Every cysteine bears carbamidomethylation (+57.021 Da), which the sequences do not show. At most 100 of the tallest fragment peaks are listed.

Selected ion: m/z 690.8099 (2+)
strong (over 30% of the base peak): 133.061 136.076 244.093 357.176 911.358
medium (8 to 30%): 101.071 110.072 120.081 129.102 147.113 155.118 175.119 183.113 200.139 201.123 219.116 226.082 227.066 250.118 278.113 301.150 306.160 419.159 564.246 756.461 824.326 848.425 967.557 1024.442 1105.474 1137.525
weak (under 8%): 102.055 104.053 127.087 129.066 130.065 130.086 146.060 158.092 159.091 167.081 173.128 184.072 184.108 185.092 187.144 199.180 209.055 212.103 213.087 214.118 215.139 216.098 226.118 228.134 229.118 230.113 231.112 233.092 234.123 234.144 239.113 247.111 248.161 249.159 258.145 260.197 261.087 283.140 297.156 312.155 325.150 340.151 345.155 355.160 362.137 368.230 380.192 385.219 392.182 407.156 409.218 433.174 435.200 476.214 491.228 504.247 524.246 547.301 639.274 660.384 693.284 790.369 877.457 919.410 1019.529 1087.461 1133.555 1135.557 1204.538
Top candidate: DQLLSMEEEMR (very strong, 99%)
Mods: none | Calculated mass: 1379.6061 Da | Mass error: -0.6 ppm | Explained intensity: 36% | Cleavages seen: 9 of 10 | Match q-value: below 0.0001 | Protein match: Desmoplakin a (LOC127373778, A0A8C4HWH1)
Fragment matches:
ion	m/z
Q immonium	101.071
E immonium	102.055
M immonium	104.053
y1-17	158.092
y1	175.119
a2	216.098
b2-18	226.082
b2-17	227.066
b2	244.093
y2	306.160
b3-17	340.151
b3	357.176
y3	435.200
y4	564.246
y5	693.284
y6	824.326
y7	911.358
y8	1024.442
y9	1137.525

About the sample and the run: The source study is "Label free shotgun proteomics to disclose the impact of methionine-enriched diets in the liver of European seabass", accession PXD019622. Organism of origin: Dicentrarchus labrax. The sample: material: liver; time: 85 days of feeding. The enzyme used for digestion was trypsin. The instrument used was Q Exactive.